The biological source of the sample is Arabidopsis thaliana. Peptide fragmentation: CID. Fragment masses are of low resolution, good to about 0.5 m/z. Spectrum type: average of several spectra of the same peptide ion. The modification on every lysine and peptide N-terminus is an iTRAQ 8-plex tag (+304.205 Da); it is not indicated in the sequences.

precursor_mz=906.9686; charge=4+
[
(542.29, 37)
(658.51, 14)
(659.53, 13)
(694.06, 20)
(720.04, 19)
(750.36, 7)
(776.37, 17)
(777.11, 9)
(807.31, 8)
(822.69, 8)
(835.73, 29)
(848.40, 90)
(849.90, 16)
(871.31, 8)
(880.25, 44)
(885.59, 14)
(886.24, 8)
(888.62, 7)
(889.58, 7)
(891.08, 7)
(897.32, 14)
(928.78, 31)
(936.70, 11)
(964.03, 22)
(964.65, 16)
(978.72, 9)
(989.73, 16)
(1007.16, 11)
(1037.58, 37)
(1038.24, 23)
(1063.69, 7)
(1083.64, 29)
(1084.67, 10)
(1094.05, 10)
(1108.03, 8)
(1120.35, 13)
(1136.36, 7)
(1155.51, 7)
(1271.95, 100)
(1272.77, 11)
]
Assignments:
658.51	y11²⁺
694.06	y12²⁺
807.31	y14²⁺
835.73	y15²⁺
871.31	y16²⁺
928.78	y17²⁺
964.03	y18²⁺
1037.58	y19²⁺
1094.05	y20²⁺
1271.95	y23²⁺
848.40	y23³⁺
897.32	y24³⁺
989.73	y26³⁺
822.69	b4
1083.64	b6
978.72	b14²⁺
1007.16	b15²⁺
1063.69	b16²⁺
1120.35	b17²⁺
936.70	b5 or y8
1084.67	b6+i
Peptide matches:
* QLIYNFPEELFADAGILAIEHADFEGIER, 99%
Mods: only the fixed ones | Share of listed intensity explained: 64% | Taxon: Arabidopsis thaliana | Stretches of unproven order: Q1-I3, P7-E9, I19-R29